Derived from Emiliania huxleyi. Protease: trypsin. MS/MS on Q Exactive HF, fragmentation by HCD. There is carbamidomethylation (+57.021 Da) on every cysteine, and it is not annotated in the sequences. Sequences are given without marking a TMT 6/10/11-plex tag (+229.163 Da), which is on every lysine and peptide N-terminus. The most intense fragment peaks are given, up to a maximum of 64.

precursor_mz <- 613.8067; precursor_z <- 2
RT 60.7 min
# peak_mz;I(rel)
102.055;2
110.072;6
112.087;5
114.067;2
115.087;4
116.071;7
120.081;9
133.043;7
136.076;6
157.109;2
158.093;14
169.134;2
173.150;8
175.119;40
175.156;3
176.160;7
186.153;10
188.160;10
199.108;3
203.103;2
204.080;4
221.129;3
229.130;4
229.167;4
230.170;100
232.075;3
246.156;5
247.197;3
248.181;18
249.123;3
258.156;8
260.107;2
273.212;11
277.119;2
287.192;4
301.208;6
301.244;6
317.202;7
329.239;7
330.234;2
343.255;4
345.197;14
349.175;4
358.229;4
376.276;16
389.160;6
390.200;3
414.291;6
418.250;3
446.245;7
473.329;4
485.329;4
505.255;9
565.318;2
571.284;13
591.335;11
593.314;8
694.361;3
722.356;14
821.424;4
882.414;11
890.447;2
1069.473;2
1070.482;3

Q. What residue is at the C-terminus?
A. Arginine (R)

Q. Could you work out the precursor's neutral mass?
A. That works out to 1225.599 Da: (m/z − 1.00728) × 2.

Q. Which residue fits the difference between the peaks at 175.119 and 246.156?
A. For a gap of 71.037, the match is alanine (A), with residue mass 71.037.

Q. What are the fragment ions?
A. 175.12 [y1]; 246.16 [y2]; 505.26 [y4]; 882.41 [y7]; 345.20 [b1]; 446.25 [b2]; 593.31 [b3]; 722.36 [b4]; 821.42 [b5]; 157.11 [y1-H2O]; 158.09 [y1-NH3]; 229.13 [y2-NH3]; 389.16 [y3-NH3]; 317.20 [a1]; 418.25 [a2]; 565.32 [a3]; 694.36 [a4]; 102.06 [Imm-E]; 112.09 [Imm-R-NH3]; 120.08 [Imm-F]; 133.04 [Imm-C(cam)]; 230.17 [cleaved tag]

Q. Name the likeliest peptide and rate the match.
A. DTFEVCAR [high]

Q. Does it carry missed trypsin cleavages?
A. Missed cleavages: none.

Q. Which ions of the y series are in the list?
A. y1, y2, y4 and y7.

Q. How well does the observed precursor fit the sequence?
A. Using the theoretical m/z of 613.8055, one obtains an error of +2.0 ppm.

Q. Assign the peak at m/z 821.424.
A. The ion at m/z 821.424 is b5, corresponding to the first 5 residues (DTFEV), charge 1+.